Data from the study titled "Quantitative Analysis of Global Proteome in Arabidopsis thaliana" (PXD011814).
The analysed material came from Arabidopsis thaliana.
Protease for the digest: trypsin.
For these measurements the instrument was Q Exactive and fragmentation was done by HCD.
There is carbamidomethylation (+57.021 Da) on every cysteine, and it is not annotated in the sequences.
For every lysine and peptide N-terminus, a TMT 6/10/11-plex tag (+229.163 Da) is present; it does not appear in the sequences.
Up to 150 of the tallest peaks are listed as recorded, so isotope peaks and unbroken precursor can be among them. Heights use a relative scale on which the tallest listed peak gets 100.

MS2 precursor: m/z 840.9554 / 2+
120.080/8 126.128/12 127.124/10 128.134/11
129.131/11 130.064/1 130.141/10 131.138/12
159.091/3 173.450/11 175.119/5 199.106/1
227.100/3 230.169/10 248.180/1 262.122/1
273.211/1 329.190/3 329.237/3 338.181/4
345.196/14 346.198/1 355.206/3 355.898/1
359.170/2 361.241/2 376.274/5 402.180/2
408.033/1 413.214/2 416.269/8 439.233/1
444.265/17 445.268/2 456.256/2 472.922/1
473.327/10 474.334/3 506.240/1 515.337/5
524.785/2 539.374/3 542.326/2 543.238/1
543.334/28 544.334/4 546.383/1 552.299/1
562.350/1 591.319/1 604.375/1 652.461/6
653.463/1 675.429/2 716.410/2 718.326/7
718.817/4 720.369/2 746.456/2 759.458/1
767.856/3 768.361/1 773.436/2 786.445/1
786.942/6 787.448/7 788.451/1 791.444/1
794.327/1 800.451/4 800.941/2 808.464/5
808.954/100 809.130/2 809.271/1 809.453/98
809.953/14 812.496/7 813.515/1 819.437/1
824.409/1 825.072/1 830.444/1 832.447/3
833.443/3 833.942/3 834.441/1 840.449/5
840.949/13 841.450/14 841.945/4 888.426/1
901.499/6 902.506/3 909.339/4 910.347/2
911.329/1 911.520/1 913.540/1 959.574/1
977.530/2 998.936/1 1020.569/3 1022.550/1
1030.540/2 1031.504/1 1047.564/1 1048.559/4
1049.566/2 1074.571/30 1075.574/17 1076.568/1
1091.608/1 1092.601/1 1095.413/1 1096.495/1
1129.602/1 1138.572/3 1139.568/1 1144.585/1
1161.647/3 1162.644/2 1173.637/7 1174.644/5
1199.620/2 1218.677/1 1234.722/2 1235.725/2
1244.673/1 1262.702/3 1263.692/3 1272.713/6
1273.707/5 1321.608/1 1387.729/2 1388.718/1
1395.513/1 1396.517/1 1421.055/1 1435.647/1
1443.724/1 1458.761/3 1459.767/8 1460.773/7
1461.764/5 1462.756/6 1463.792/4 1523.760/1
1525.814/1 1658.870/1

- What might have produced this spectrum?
  DVVPFNFLTPM(+15.99)R - 0.99

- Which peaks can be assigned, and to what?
  120.08 [imm(F)], 126.13 [tag reporter], 127.12 [tag reporter], 128.13 [tag reporter], 129.13 [tag reporter], 130.14 [tag reporter], 131.14 [tag reporter], 175.12 [y(1)], 230.17 [whole tag], 345.20 [b(1)], 346.20 [b(1)+i], 355.21 [y(3)-CH4SO], 359.17 [int. PFN], 402.18 [y(3)-NH3], 416.27 [a(2)], 444.27 [b(2)], 445.27 [b(2)+i], 456.26 [y(4)-CH4SO], 506.24 [int. PFNF], 515.34 [a(3)], 543.33 [b(3)], 544.33 [b(3)+i], 716.41 [y(6)-CH4SO], 720.37 [int. PFNFLT], 759.46 [a(5)], 787.45 [b(5)], 788.45 [b(5)+i], 808.95 [parent-CH4SO^2], 809.45 [parent-CH4SO^2+i], 809.95 [parent-CH4SO^2+2i], 832.45 [parent-NH3^2], 840.95 [parent^2], 841.45 [parent^2+i], 841.95 [parent^2+2i], 901.50 [b(6)], 902.51 [b(6)+i], 1020.57 [a(7)], 1030.54 [b(7)-H2O], 1048.56 [b(7)], 1049.57 [b(7)+i], 1074.57 [y(9)-CH4SO], 1075.57 [y(9)-CH4SO+i], 1076.57 [y(9)-CH4SO+2i], 1138.57 [y(9)], 1139.57 [y(9)+i], 1161.65 [b(8)], 1162.64 [b(8)+i], 1173.64 [y(10)-CH4SO], 1174.64 [y(10)-CH4SO+i], 1244.67 [b(9)-H2O], 1262.70 [b(9)], 1272.71 [y(11)-CH4SO], 1273.71 [y(11)-CH4SO+i]

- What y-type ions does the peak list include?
  y1 and y9.